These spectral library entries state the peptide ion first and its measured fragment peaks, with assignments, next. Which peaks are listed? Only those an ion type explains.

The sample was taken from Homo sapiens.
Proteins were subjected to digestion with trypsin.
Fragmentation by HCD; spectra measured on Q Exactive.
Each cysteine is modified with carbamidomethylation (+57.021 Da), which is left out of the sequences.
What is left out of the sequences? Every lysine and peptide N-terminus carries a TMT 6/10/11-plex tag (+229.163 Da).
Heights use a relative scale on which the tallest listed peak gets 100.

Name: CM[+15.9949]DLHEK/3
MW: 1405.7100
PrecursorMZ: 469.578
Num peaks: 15
133.043 2 immonium C(cam)
230.170 78 whole tag
321.692 44 y3++
362.206 4 a1
376.276 80 y1
378.233 13 y4++
390.199 16 b1
448.244 3 p-CH4SO+++
487.308 9 y2-H2O
505.318 83 y2
588.265 100 b3-CH4SO
642.379 15 y3
652.261 18 b3
701.351 17 b4-CH4SO
765.346 5 b4
How sure: 95%

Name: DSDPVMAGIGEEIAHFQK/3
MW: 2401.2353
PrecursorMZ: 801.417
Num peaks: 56
120.081 6 immonium F
143.118 4 internal-GI-CO
159.077 2 internal-GE-CO
169.134 5 internal-PV-CO
171.113 4 internal-GI
181.108 5 internal-AH-CO
187.072 10 internal-GE
197.129 6 internal-PV
203.085 2 internal-MA
209.103 12 internal-AH
228.134 2 internal-GIG
230.170 48 whole tag
257.140 6 internal-HF-CO
259.093 2 internal-EE
260.106 10 internal-MAG
285.135 10 internal-HF
300.156 2 internal-IGE
316.115 4 internal-GEE
322.188 2 internal-IAH
328.169 2 internal-PVM
345.197 16 b1
356.171 4 internal-AHF
376.276 44 y1
394.735 20 y4++
404.235 4 a2
429.199 2 internal-IGEE
430.253 7 y5++
432.230 6 b2
486.324 6 y2-H2O
487.308 9 y2-NH3
504.335 48 y2
529.246 4 b3-H2O
547.257 100 b3
644.309 17 b4
651.404 71 y3
715.383 14 a5
725.369 2 b5-H2O
743.378 60 b5
788.463 38 y4
846.426 6 a6
859.500 32 y5
874.420 28 b6
917.466 8 a7
945.456 24 b7
972.582 4 y6
1002.478 46 b8
1101.620 6 y7
1115.563 8 b9
1172.584 2 b10
1287.695 10 y9
1301.622 6 b11
1430.667 9 b12
1457.785 2 y11
1458.801 2 y11 isotope
1543.759 2 b13
1614.795 4 b14
How sure: 99%

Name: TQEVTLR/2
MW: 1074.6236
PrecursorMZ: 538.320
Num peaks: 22
158.092 16 y1-NH3
175.119 67 y1
230.170 100 whole tag
271.176 11 y2-NH3
288.203 8 y2
303.223 7 a1
331.218 13 b1
357.177 4 internal-QEV
372.225 5 y3-NH3
389.250 6 y3
459.277 19 b2
488.320 18 y4
529.313 8 p-H2O++
560.325 14 a3
588.319 53 b3
659.392 8 a4
687.387 27 b4
728.396 3 y6-NH3
745.420 11 y6
760.441 5 a5
770.424 13 b5-H2O
788.435 25 b5
How sure: 95%

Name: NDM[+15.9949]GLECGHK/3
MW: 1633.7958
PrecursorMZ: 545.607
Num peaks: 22
133.043 8 immonium C(cam)
230.170 100 whole tag
257.170 26 y2++
285.681 8 y3++
316.218 9 a1
357.183 4 y4-NH3++
365.697 18 y4++
376.276 97 y1
421.213 16 y5-H2O++
431.246 8 a2
459.241 44 b2
513.334 22 y2
542.276 6 b3-CH4SO
570.356 34 y3
599.299 46 b4-CH4SO
663.297 34 b4
712.381 7 y4-H2O
730.386 26 y4
776.385 8 b5
841.420 9 y5-H2O
859.427 7 y5
1058.481 7 b8-CH4SO
How sure: 99%

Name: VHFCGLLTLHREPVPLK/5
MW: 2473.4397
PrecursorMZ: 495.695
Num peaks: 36
120.081 39 immonium F
133.043 3 immonium C(cam)
218.059 5 internal-CG
230.170 28 whole tag
233.652 16 b2++
251.150 3 internal-LH
293.710 16 y3++
294.167 9 internal-HR
301.243 11 a1
307.187 6 b3++
329.238 34 b1
331.143 7 internal-CGL
376.275 100 y1
383.203 6 internal-REP
387.201 20 b4++
415.712 79 b5++
438.302 9 a2
466.297 64 b2
472.254 47 b6++
489.360 58 y2
508.300 9 internal-TLHR
520.262 15 internal-HREP
528.796 8 b7++
536.294 6 internal-LHRE
564.978 13 b12+++
570.315 16 b8-H2O++
579.318 2 b8++
579.820 2 b8++ isotope
585.370 2 a3
586.413 53 y3
597.329 5 b13+++
602.873 3 y8++
613.366 12 b3
773.398 2 b4
830.414 13 b5
943.502 10 b6
How sure: 99%